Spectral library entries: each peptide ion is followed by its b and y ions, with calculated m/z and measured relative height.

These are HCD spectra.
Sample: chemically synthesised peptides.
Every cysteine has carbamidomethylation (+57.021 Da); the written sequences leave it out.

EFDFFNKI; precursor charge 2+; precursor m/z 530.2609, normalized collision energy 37
132.102	42	y1
260.197	100	y2
374.240	57	y3
521.308	54	y4
668.377	17	y5
783.404	23	y6

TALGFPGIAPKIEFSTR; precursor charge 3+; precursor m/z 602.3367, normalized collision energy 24
173.092	45	b2
286.176	10	b3
343.198	4	b4
489.274	3	y8 2+
490.266	6	b5
510.267	2	y4
524.793	3	y9 2+
581.335	2	y10 2+
609.846	4	y11 2+
658.372	89	y12 2+
731.906	18	y13 2+
760.417	96	y14 2+
816.959	100	y15 2+
852.478	6	y16 2+
977.541	6	y8
1048.579	3	y9

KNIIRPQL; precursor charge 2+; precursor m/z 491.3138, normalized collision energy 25
132.102	2	y1
243.145	8	b2
356.229	10	b3
357.213	6	y3
425.767	8	b7 2+
427.266	2	y7 2+
469.313	4	b4
513.314	12	y4
625.414	5	b5
626.398	37	y5
739.482	40	y6
853.525	100	y7

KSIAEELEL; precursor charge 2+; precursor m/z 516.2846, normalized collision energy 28
132.102	79	y1
216.134	2	b2
261.145	12	y2
329.218	6	b3
329.674	5	b6 2+
374.229	3	y3
386.216	3	b7 2+
400.255	8	b4
503.271	2	y4
529.298	16	b5
658.341	60	b6
771.425	87	b7
900.467	100	b8

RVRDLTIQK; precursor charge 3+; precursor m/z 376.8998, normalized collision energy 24
147.113	22	y1
264.156	17	b4 2+
275.171	2	y2
320.698	2	b5 2+
371.222	61	b6 2+
427.764	61	b7 2+
489.303	2	y4
491.793	100	b8 2+
527.305	2	b4
602.387	3	y5
854.521	2	b7

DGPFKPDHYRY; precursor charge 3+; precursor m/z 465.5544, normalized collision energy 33
173.056	21	b2
182.081	12	y1
270.108	7	b3
319.656	50	y4 2+
338.182	18	y2
377.169	5	y5 2+
425.696	84	y6 2+
489.743	68	y7 2+
501.246	61	y3
563.277	52	y8 2+
611.804	29	y9 2+
638.305	39	y4
640.315	12	y10 2+
642.325	4	b6
753.331	11	y5
757.352	4	b7
850.384	100	y6
978.479	5	y7

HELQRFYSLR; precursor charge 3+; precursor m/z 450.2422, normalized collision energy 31
175.119	12	y1
267.109	13	b2
288.203	2	y2
332.680	4	b5 2+
375.235	7	y3
380.193	2	b3
406.214	1	b6 2+
421.238	2	y6 2+
485.267	6	y7 2+
487.746	3	b7 2+
508.251	2	b4
531.262	6	b8 2+
538.298	9	y4
541.809	57	y8 2+
587.804	1	b9 2+
606.330	100	y9 2+
685.367	8	y5

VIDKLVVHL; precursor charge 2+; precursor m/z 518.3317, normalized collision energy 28
132.102	52	y1
213.160	32	b2
269.161	48	y2
328.187	10	b3
354.742	11	y6 2+
368.229	21	y3
412.255	32	y7 2+
452.784	53	b8 2+
456.282	11	b4
467.298	17	y4
468.797	49	y8 2+
569.366	12	b5
580.382	27	y5
668.434	22	b6
708.477	20	y6
767.503	48	b7
823.504	100	y7

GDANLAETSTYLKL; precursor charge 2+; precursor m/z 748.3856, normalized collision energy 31
132.102	3	y1
173.056	11	b2
244.093	14	b3
260.197	41	y2
358.136	24	b4
373.281	13	y3
471.220	24	b5
536.344	11	y4
542.257	8	b6
637.392	5	y5
671.299	4	b7
724.424	13	y6
825.472	29	y7
954.514	47	y8
1025.551	100	y9
1138.635	19	y10
1252.678	7	y11

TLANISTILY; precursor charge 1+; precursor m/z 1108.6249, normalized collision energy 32
215.139	49	b2
286.176	23	b3
295.165	13	y2
400.219	99	b4
513.303	100	b5
600.335	18	b6
701.383	32	b7
814.467	19	b8

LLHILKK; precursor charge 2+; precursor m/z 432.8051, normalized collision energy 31
147.113	30	y1
227.175	13	b2
275.208	14	y2
319.721	100	y5 2+
364.234	79	b3
376.263	31	y6 2+
388.292	25	y3
477.318	26	b4
501.376	30	y4
590.402	10	b5
638.435	60	y5
718.497	2	b6
751.519	13	y6

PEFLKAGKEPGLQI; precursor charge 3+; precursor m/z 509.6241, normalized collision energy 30
132.102	66	y1
227.103	100	b2
260.160	19	y2
308.179	2	b5 2+
343.697	8	b6 2+
374.171	63	b3
436.255	5	b8 2+
487.255	28	b4
500.777	15	b9 2+
520.809	6	y10 2+
527.319	13	y5
549.303	4	b10 2+
577.814	29	b11 2+
615.350	11	b5
634.356	69	b12 2+
656.361	1	y6
686.387	6	b6
698.385	33	b13 2+
715.406	12	y13 2+
743.409	3	b7
784.456	1	y7
841.478	6	y8
871.504	4	b8
912.515	6	y9
1000.546	7	b9
1040.610	3	y10

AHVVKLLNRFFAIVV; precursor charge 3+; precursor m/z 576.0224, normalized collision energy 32
118.086	21	y1
209.103	47	b2
217.155	23	y2
308.172	35	b3
407.240	12	b4
516.327	2	b9 2+
535.335	2	b5
589.861	3	b10 2+
648.419	3	b6
663.396	15	b11 2+
698.914	100	b12 2+
755.456	72	b13 2+
761.503	1	b7
804.990	6	b14 2+
1396.821	3	b12